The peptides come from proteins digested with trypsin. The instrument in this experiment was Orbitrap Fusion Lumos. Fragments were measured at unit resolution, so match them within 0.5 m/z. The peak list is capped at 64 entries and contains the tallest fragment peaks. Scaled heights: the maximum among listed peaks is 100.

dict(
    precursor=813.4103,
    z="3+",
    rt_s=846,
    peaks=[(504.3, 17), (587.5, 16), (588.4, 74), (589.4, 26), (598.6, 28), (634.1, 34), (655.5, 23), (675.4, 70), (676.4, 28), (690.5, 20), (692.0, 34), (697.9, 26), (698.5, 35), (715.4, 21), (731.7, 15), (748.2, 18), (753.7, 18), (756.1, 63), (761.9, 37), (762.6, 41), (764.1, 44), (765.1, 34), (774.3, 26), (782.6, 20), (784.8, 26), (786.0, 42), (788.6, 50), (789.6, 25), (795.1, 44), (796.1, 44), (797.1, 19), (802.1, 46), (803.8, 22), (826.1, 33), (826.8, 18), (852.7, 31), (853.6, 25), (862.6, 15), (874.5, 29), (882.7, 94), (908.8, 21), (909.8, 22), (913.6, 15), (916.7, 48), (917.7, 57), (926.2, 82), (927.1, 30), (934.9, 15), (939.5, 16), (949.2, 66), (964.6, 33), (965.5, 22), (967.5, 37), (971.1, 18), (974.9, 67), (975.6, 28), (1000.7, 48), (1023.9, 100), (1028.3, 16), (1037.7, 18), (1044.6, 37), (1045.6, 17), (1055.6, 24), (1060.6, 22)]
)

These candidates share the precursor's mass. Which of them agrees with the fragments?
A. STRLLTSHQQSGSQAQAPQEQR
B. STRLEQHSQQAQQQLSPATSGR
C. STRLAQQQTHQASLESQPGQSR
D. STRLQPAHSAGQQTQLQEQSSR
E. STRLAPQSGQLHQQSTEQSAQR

Option B. Matched ions (b and y): 6 for A, 19 for B, 2 for C, 7 for D and 1 for E.

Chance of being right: 99%
What each peak is: 587.5 b5+, 588.4 y6+, 589.4 y6+ iso1, 598.6 b10++, 634.1 b11++, 675.4 y7+, 676.4 y7+ iso1, 697.9 b12++, 715.4 b6+, 761.9 b13++, 788.6 y8+, 789.6 y8+ iso1, 826.1 b14++, 862.6 y16++, 882.7 b15++, 916.7 y9+, 926.2 b16++, 939.5 b8+, 974.9 b17++, 1044.6 y10+, 1045.6 y10+ iso1, 1060.6 b19++